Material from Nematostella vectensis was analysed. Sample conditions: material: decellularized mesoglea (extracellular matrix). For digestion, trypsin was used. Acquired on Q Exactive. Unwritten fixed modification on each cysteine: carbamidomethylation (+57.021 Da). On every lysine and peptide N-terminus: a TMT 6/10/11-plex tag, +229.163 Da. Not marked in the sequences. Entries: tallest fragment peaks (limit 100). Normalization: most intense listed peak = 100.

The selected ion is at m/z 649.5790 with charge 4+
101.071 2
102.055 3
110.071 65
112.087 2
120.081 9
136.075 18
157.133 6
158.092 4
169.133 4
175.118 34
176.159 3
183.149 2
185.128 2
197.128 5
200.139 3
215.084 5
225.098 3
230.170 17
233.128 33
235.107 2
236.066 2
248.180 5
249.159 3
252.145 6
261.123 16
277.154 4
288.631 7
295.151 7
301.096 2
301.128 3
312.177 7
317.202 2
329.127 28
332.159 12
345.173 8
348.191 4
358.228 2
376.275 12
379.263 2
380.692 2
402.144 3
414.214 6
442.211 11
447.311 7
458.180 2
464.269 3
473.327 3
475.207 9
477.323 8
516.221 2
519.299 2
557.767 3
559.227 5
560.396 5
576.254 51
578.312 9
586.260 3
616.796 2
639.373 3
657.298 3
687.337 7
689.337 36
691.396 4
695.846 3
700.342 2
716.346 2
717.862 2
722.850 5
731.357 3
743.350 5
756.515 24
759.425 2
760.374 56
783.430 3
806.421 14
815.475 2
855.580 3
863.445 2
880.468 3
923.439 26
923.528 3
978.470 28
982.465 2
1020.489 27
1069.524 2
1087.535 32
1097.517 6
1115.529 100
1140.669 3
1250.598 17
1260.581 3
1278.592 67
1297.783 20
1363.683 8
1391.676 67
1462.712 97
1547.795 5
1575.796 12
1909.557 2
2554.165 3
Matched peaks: Imm-H at 110.071; Imm-R-NH3 at 112.087; Imm-F at 120.081; Imm-Y at 136.075; int LA-CO at 157.133; y(1)-NH3 at 158.092; y(1) at 175.118; int LA at 185.128; whole tag at 230.170; int PY-CO at 233.128; int YA at 235.107; int YL-CO at 249.159; int PY at 261.123; int YL at 277.154; y(4) 2+ at 288.631; y(2)-NH3 at 295.151; int M[+31.9898]H at 301.096; int HY at 301.128; y(2) at 312.177; b(1) at 317.202; int PYA at 332.159; y(5) 2+ at 345.173; int YLA at 348.191; y(6) 2+ at 380.692; int TM[+31.9898]H at 402.144; int HYL at 414.214; y(3)-NH3 at 458.180; b(2) at 464.269; y(3) at 475.207; y(4)-NH3 at 559.227; y(4) at 576.254; b(3) at 578.312; b(10)-H2O 2+ at 687.337; y(5) at 689.337; b(4) at 691.396; b(11)-H2O 2+ at 722.850; y(6)-NH3 at 743.350; y(6) at 760.374; b(5) at 806.421; b(6) at 863.445; y(7) at 923.439; b(7) at 978.470; y(8) at 1020.489; a(8) at 1087.535; b(8)-H2O at 1097.517; b(8) at 1115.529; a(9) at 1250.598; b(9)-H2O at 1260.581; b(9) at 1278.592; a(10) at 1363.683; b(10) at 1391.676; b(11) at 1462.712; a(12) at 1547.795; b(12) at 1575.796
Assignment: SFNIDGDHYLAIPYAITM[+31.9898]HR - 0.90
Monoisotopic mass: 2594.2790 Da
Mass error: +3.0 ppm
Intensity explained: 82%
Bonds covered: 19 of 19
Precursor neutral mass: 2594.287 Da
Order taken from the database: none